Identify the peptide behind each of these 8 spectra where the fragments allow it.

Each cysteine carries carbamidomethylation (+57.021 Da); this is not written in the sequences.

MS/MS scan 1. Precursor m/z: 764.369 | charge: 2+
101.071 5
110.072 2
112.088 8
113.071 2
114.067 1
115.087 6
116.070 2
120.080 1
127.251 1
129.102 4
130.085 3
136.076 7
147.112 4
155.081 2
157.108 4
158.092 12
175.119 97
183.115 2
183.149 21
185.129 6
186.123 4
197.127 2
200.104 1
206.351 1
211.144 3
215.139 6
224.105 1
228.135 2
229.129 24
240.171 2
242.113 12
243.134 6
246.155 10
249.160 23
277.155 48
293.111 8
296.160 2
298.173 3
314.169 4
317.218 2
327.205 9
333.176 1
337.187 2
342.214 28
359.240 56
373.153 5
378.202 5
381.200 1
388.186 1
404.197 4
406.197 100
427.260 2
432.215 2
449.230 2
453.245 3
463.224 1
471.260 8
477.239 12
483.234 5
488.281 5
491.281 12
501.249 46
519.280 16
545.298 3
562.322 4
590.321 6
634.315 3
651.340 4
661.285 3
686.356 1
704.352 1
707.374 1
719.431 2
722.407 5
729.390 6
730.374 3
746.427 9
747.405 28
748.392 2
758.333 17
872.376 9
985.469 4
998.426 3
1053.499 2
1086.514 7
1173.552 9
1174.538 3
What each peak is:
y(1)+ +K 147.112
y(3)+ +PC 404.197
y(4)+ +P 501.249
y(5)+ +C 661.285
y(6)+ +P 758.333
y(7)+ +N 872.376
y(8)+ +I 985.469
y(9)+ +T 1086.514
y(10)+ +S 1173.552
b(3)+ +SGP 242.113
y(1)-H2O+ 129.102
y(1)-NH3+ 130.085
b(3)-H2O+ 224.105
b(4)-H2O+ 337.187
Peptide candidates: {"SGPISTINPCPPCK": "fairly confident"}
PTMs: only the fixed ones
Bond coverage: 10 of 13
Precursor neutral mass: 1526.723 Da
Cleavage: one end was not made by the enzyme

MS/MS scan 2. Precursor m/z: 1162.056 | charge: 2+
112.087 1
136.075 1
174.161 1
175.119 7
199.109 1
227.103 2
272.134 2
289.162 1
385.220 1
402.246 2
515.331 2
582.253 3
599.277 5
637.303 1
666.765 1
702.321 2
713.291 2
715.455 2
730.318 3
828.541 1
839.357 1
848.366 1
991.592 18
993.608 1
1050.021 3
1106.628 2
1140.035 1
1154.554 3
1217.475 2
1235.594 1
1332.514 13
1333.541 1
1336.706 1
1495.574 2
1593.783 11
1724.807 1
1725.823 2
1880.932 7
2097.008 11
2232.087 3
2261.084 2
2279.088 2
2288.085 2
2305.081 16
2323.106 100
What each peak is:
y(1)+ +R 175.119
y(2)+ +N 289.162
y(3)+ +L 402.246
y(4)+ +I 515.331
y(6)+ +SL 715.455
y(7)+ +L 828.541
y(8)+ +Y 991.592
y(9)+ +D 1106.628
y(11)+ +TE 1336.706
y(13)+ +PC 1593.783
y(14)+ +M 1724.807
y(15)+ +R 1880.932
y(17)+ +SE 2097.008
b(2)+ +PE 227.103
b(5)+ +SER 599.277
b(6)+ +M 730.318
b(10)+ 1217.475
b(11)+ +D 1332.514
b(11)++ 666.765
b(12)+ +Y 1495.574
b(14)++ +LS 848.366
y(2)-NH3+ 272.134
y(3)-NH3+ 385.220
b(5)-NH3+ 582.253
b(6)-NH3+ 713.291
b(14)-H2O++ 839.357
a(2)+ 199.109
a(6)+ 702.321
prec+ 2323.106
imm. R-NH3 112.087
imm. Y 136.075
y(14)+ isotope 1725.823
Peptide candidates: {"PESERMPCTEDYLSLILNR": "confident"}
PTMs: only the fixed ones
Bond coverage: 14 of 18
Precursor neutral mass: 2322.097 Da

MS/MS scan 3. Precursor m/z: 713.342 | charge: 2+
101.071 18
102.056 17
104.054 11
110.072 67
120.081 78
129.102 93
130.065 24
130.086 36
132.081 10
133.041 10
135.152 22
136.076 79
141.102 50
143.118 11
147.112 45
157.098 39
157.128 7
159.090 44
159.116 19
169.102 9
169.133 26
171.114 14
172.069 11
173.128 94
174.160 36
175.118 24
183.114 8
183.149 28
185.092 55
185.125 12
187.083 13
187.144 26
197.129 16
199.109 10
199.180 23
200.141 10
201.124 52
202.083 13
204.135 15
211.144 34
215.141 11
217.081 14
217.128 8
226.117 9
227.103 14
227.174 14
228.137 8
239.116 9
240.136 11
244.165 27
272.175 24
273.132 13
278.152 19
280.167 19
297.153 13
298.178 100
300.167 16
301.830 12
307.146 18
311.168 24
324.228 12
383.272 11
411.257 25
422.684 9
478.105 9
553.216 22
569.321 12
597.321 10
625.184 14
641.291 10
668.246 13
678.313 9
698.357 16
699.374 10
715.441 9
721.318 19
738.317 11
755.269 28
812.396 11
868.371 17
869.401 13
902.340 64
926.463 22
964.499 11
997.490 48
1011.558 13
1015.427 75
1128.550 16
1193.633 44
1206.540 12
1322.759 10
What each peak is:
y(1)+ +K 147.112
y(2)+ +M 278.152
y(4)+ +CN[+0.9840] 553.216
y(5)+ +D 668.246
y(6)+ +S 755.269
y(7)+ +F 902.340
y(8)+ +I 1015.427
b(2)+ +SP 185.092
b(3)+ +L 298.178
b(4)+ +I 411.257
y(1)-H2O+ 129.102
y(1)-NH3+ 130.086
b(3)-H2O+ 280.167
a(2)+ 157.098
internal-PLI 324.228
imm. M 104.054
imm. F 120.081
imm. C(cam) 133.041
Peptide candidates: {"SPLIIFSDCN[+0.9840]MK": "confident"}
PTMs: deamidation on N10
Bond coverage: 9 of 11
Precursor neutral mass: 1424.669 Da

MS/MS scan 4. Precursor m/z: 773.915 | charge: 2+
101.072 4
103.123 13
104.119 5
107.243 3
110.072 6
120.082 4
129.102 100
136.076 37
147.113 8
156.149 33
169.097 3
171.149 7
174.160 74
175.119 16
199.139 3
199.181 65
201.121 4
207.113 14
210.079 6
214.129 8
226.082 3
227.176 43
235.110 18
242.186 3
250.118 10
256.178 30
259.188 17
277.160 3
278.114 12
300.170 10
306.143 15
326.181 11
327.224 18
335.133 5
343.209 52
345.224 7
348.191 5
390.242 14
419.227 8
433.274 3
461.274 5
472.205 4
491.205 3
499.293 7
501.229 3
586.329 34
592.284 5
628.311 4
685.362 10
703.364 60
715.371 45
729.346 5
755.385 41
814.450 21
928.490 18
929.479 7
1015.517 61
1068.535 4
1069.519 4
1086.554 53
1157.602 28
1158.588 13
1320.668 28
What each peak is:
y(1)+ +R 175.119
y(3)+ +PA 343.209
y(5)+ +GV 499.293
y(6)+ +S 586.329
y(7)+ +E 715.371
y(11)+ 1086.554
y(12)+ +A 1157.602
y(13)+ +Y 1320.668
b(2)+ +LI 227.176
b(3)+ +Y 390.242
b(4)+ +A 461.274
y(3)-NH3+ 326.181
y(11)-H2O+ 1068.535
y(11)-NH3+ 1069.519
b(8)-H2O+ 814.450
a(2)+ 199.181
internal-PA 169.097
internal-YA-CO 207.113
internal-YA 235.110
internal-IYA 348.191
imm. Y 136.076
Peptide candidates: {"LIYAGSNLESGVPAR": "leaning"}
Precursor neutral mass: 1545.815 Da

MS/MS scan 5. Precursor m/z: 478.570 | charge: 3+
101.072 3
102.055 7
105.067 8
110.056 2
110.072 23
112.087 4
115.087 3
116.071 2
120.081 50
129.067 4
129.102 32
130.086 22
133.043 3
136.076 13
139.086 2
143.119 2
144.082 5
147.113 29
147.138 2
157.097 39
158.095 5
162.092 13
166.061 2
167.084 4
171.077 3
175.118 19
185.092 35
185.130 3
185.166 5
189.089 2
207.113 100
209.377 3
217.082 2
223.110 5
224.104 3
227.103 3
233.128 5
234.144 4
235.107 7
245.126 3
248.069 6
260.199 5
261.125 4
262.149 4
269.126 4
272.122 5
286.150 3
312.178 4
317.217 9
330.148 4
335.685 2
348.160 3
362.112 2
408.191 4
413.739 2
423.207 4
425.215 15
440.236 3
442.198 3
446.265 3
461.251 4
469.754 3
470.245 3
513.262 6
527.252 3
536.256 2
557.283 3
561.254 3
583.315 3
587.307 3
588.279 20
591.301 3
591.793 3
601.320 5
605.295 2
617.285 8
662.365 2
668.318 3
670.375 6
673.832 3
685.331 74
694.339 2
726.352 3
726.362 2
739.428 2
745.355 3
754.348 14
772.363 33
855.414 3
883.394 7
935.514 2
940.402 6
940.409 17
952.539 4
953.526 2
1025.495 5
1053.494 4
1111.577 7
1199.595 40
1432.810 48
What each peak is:
y(1)+ +K 147.113
y(2)+ +L 260.199
y(3)+ +G 317.217
y(4)+ +E 446.265
y(5)+ +H 583.315
y(6)+ +R 739.428
y(8)+ +NV 952.539
y(10)+ +SC 1199.595
y(11)++ +F 673.832
b(2)+ +SF 235.107
y(1)-H2O+ 129.102
y(1)-NH3+ 130.086
y(8)-NH3+ 935.514
y(10)-H2O++ 591.301
y(10)-NH3++ 591.793
a(2)+ 207.113
internal-SCN 362.112
internal-RHE 423.207
imm. E 102.055
imm. H 110.072
imm. R-NH3 112.087
imm. F 120.081
imm. C(cam) 133.043
Peptide candidates: {"SFSCNVRHEGLK": "confident"}
PTMs: only the fixed ones
Bond coverage: 9 of 11
Precursor neutral mass: 1432.688 Da
Cleavage: one end was not made by the enzyme

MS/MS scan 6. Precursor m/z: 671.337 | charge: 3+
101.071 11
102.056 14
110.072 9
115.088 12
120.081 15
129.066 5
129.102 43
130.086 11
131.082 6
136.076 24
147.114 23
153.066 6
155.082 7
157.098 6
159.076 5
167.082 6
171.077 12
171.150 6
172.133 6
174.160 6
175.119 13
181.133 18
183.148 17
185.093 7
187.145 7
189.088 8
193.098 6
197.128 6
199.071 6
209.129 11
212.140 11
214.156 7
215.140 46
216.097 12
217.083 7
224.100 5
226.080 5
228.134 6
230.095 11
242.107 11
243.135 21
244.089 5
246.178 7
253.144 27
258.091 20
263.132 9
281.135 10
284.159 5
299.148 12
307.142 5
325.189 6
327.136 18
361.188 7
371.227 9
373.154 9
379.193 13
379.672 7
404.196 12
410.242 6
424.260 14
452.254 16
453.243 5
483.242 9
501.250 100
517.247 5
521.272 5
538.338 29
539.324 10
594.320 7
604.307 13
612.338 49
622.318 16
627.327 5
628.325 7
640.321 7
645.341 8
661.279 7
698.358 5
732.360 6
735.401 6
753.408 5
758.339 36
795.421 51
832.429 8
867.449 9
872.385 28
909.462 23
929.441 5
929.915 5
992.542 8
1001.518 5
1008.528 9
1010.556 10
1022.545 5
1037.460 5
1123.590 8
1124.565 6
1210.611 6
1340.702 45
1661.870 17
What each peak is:
y(1)+ +K 147.114
y(9)++ 628.325
b(4)+ 452.254
b(6)+ +AA 594.320
y(1)-H2O+ 129.102
y(1)-NH3+ 130.086
y(8)-NH3+ 1124.565
b(2)-H2O+ 224.100
a(1)+ 101.071
imm. E 102.056
imm. F 120.081
imm. Y 136.076
Peptide candidates: {"QP[+15.9949]IPAAYNRYDQERFK": "doubtful", "QPIP[+15.9949]AAYNRYDQERFK": "doubtful"}
The fragments leave the site open.
Precursor neutral mass: 2010.989 Da

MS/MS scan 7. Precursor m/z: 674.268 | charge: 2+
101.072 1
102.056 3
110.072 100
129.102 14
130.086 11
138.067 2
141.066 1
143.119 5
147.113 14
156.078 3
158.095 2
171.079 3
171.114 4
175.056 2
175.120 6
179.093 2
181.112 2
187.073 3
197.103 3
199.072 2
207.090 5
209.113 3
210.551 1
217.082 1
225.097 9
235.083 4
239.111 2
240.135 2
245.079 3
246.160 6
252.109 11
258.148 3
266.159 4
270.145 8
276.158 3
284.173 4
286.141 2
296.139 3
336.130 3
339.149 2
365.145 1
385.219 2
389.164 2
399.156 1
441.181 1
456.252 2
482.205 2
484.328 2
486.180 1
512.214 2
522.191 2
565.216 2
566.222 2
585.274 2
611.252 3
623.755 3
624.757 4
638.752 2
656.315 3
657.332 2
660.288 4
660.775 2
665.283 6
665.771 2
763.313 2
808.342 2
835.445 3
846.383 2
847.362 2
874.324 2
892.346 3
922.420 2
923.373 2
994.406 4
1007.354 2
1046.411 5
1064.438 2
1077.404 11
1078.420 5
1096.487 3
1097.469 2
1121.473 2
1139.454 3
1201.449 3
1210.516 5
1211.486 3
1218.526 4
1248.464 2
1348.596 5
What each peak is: none
Peptide candidates: unassigned
Precursor neutral mass: 1346.521 Da

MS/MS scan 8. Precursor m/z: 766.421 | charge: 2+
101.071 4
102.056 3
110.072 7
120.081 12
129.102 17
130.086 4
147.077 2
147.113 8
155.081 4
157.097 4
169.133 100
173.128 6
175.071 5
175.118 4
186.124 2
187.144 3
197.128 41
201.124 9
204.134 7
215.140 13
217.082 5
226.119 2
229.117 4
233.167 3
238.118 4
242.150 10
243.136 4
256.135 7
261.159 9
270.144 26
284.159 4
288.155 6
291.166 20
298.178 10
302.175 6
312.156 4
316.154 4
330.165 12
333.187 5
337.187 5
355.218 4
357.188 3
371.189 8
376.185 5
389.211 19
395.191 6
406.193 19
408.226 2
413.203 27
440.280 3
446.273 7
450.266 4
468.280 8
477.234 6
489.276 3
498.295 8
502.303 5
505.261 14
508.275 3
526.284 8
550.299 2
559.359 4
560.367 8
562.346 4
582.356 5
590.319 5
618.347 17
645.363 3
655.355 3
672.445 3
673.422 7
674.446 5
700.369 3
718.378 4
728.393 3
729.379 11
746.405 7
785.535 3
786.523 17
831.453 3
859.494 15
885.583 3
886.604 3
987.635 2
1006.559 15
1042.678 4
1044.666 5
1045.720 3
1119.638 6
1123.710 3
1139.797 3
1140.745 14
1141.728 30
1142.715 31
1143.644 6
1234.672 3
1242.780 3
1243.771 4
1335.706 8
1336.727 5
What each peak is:
y(1)+ +K 147.113
y(2)+ +G 204.134
y(3)+ +S 291.166
y(4)+ +D 406.193
y(5)+ +V 505.261
y(6)+ +L 618.347
y(7)+ +Q 746.405
y(8)+ +L 859.494
y(9)+ +F 1006.559
y(10)+ +L 1119.638
y(11)+ +D 1234.672
y(12)+ +T 1335.706
b(2)+ +PV 197.128
b(3)+ +T 298.178
b(4)+ +D 413.203
b(5)+ +L 526.284
y(1)-H2O+ 129.102
y(1)-NH3+ 130.086
y(2)-H2O+ 186.124
y(7)-H2O+ 728.393
y(7)-NH3+ 729.379
b(4)-H2O+ 395.191
b(5)-H2O+ 508.275
a(2)+ 169.133
a(5)+ 498.295
internal-VT-CO 173.128
internal-VT 201.124
internal-TD 217.082
internal-DL 229.117
internal-LF-CO 233.167
internal-LQ 242.150
internal-LF 261.159
internal-TDL-H2O 312.156
internal-TDL 330.165
internal-DLF 376.185
internal-TDLF 477.234
internal-LFLQ 502.303
imm. Q 101.071
imm. F 120.081
Peptide candidates: {"PVTDLFLQLVDSGK": "confident"}
PTMs: none
Bond coverage: 12 of 13
Precursor neutral mass: 1530.827 Da

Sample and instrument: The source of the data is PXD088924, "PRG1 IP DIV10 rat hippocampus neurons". The specimen is from Rattus norvegicus. Enzymatic digestion was performed using trypsin. Data acquired on Q Exactive HF-X. Fragment peaks have been charge-reduced to 1+ wherever their charge could be determined.